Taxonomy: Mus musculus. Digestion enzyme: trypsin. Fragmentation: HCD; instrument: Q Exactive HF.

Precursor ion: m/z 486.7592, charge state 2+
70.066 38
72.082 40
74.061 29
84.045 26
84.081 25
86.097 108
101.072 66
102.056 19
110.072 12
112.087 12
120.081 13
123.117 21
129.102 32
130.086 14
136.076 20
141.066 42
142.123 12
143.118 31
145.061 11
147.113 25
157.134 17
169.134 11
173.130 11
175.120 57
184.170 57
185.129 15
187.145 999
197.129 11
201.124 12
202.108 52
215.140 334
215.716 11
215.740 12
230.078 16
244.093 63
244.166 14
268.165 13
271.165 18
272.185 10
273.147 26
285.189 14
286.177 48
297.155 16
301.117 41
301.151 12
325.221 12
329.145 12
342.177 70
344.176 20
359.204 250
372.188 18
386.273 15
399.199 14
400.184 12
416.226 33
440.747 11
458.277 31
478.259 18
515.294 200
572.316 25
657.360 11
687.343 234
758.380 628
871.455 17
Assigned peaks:
y1 +R 175.12
y3 +PS 359.20
y4 +V 458.28
y5 +G 515.29
y6 +D[+57.0215] 687.34
y6++ 344.18
y7 +A 758.38
b2 +TL 215.14
b3 +A 286.18
y3-NH3 342.18
b2-H2O 197.13
b3-H2O 268.17
a1 74.06
a2 187.15
internal-LA-CO 157.13
internal-LA 185.13
internal-D[+57.0215]G 230.08
internal-AD[+57.0215] 244.09
internal-AD[+57.0215]G 301.12
internal-D[+57.0215]GV 329.15
internal-AD[+57.0215]GV 400.18
immonium P 70.07
immonium V 72.08
immonium L/I 86.10
immonium R-NH3 112.09
Suggested sequence: TLAD[+57.0215]GVPSR (leaning)
Precursor neutral mass: 971.504 Da